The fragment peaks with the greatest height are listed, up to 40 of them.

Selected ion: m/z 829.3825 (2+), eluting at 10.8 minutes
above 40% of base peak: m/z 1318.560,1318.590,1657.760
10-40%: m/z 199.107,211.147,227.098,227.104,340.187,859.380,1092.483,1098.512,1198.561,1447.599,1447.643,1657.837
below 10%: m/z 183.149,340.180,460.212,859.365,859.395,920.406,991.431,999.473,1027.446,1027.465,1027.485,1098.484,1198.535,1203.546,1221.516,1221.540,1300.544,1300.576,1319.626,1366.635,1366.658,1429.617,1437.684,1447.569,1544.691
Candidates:
  LPEPETASRCNPAASD, probability 0.99
Formula: C67H108N20O27S
Monoisotopic mass: 1656.7413 Da
Error: +5.5 ppm
Explained intensity: 47%
Cleavages seen: 10 of 15
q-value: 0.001
Precursor neutral mass: 1656.750 Da
Order not fixed by the main ion series: S8-N11, P12-A13, S15-D16
Peak assignments: parent = 1657.760; y13 = 1318.560; y14 = 1447.599; y11 = 1092.483; b2 = 211.147; b3 = 340.187; b11 = 1198.561; y13-H2O = 1300.544; y14-H2O = 1429.617; b14 = 1437.684; y10 = 991.431; b13 = 1366.635; a2 = 183.149; y9 = 920.406; y5 = 460.212; y12 = 1221.516; y15 = 1544.691

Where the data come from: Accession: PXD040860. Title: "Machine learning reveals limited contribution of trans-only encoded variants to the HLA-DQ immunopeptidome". Derived from Homo sapiens. Sample details: run type: fraction series; strain: IHW09090; material: HLA-homozygous B lymphoblastoid cells; medium: RPMI with 15% fetal bovine serum and sodium pyruvate; extract: HLA-DQ-bound peptides (SPVL3 antibody affinity eluate); fraction: RP-HPLC fraction 17. Take into account that no protease digestion was applied to these peptides. MS used: TripleTOF 5600.